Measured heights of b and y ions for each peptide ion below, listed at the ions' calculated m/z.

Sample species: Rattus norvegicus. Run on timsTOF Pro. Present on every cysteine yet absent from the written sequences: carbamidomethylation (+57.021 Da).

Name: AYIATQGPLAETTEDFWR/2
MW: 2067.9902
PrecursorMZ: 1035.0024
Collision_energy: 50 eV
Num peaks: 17
235.11 59 b(2)
348.19 35 b(3)
508.27 100 y(3)
520.28 91 b(5)
623.29 75 y(4)
648.34 83 b(6)
705.36 81 b(7)
752.34 93 y(5)
853.38 78 y(6)
915.49 62 b(9)
954.43 99 y(7)
986.53 49 b(10)
1083.47 72 y(8)
1154.51 100 y(9)
1364.65 43 y(11)
1421.67 64 y(12)
1549.73 29 y(13)

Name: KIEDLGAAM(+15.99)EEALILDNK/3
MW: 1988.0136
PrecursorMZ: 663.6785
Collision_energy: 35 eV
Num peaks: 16
261.16 87 y(2)
489.27 65 y(4)
602.35 65 y(5)
667.34 48 y(12)++
695.85 100 y(13)++
715.43 53 y(6)
727.40 26 b(7)
752.39 56 y(14)++
786.47 79 y(7)
798.44 48 b(8)
915.51 53 y(8)
930.97 76 y(17)++
945.47 61 b(9)
1044.56 68 y(9)
1074.51 39 b(10)
1191.59 32 y(10)

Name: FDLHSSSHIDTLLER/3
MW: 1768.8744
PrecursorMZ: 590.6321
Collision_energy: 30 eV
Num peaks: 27
263.10 64 b(2)
376.19 15 b(3)
417.25 29 y(3)
456.20 40 b(8)++
498.78 27 y(8)++
512.75 12 b(9)++
513.25 100 b(4)
530.33 35 y(4)
542.29 33 y(9)++
570.26 42 b(10)++
585.81 31 y(10)++
600.28 64 b(5)
620.78 37 b(11)++
629.33 48 y(11)++
631.38 25 y(5)
677.33 36 b(12)++
697.85 55 y(12)++
746.40 73 y(6)
754.40 54 y(13)++
774.34 55 b(7)
798.39 45 b(14)++
811.91 47 y(14)++
859.49 35 y(7)
911.40 25 b(8)
996.55 27 y(8)
1083.58 16 y(9)
1257.64 17 y(11)

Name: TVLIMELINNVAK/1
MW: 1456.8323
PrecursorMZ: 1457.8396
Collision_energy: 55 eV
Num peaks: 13
314.21 55 b(3)
427.29 61 b(4)
431.26 9 y(4)
545.30 100 y(5)
558.33 71 b(5)
658.39 80 y(6)
687.37 86 b(6)
771.47 47 y(7)
800.46 21 b(7)
900.51 44 y(8)
913.54 50 b(8)
1141.63 78 b(10)
1240.70 42 b(11)